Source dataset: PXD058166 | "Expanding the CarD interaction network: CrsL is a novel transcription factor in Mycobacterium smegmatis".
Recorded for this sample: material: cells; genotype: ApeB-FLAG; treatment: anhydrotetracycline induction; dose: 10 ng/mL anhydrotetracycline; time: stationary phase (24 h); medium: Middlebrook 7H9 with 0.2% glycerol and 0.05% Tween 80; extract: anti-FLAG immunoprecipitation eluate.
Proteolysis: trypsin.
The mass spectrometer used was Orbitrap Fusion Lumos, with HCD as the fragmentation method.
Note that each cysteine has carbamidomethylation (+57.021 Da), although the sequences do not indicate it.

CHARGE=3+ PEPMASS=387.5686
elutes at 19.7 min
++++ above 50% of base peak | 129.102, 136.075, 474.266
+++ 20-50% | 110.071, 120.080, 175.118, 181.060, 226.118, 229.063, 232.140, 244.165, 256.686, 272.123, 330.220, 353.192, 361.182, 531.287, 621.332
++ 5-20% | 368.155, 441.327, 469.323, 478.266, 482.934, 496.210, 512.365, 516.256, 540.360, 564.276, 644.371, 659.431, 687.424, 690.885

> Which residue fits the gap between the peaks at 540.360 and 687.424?
Gap: 147.064 | Match: phenylalanine (F) | Residue mass: 147.068

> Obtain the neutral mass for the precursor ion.
It comes to 1159.684 Da, via (m/z − 1.00728) × 3.

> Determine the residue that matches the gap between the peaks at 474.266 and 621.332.
Measured gap 147.066 versus residue mass 147.068: a match to phenylalanine (F).

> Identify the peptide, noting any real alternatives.
RKALAFIEGR 98%

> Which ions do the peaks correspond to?
175.118 [y1]; 232.140 [y2]; 361.182 [y3]; 474.266 [y4]; 621.332 [y5]; 469.323 [b4]; 540.360 [b5]; 687.424 [b6]; 441.327 [a4]; 512.365 [a5]; 659.431 [a6]; 120.080 [F immonium]

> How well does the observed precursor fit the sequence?
Computed m/z 387.5681, giving +1.2 ppm error.

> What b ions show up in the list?
b4, b5 and b6.